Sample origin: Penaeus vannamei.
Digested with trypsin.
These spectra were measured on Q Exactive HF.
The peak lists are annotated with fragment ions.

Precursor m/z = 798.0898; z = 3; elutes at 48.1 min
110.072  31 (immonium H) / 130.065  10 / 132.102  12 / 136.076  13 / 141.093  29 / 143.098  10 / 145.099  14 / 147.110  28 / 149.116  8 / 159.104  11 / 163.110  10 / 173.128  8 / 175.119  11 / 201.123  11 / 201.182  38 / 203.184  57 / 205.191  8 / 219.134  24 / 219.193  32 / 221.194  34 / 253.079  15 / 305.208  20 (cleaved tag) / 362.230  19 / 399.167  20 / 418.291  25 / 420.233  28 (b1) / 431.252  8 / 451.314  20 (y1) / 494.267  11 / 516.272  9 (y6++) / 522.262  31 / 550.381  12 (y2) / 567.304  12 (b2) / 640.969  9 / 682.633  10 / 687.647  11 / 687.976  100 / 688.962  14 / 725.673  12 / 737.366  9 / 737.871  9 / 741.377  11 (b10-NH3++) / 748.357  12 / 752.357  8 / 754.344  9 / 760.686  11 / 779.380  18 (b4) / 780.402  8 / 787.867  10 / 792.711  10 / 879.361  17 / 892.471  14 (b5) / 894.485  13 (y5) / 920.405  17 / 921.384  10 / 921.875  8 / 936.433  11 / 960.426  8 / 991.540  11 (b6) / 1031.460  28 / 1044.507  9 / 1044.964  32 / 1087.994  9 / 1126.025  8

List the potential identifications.
(+304.21)-DFPDLVQELHNDDVK(+304.21) - 99%

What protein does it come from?
Alpha glucosidase (C7M84_014136, A0A423SUA5), residues 335 to 349.

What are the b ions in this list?
b1, b2, b4, b5 and b6.

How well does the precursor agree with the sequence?
The theoretical value, m/z 798.0917, yields a relative error of -2.3 ppm.

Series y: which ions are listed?
y1, y2, y5 and y6.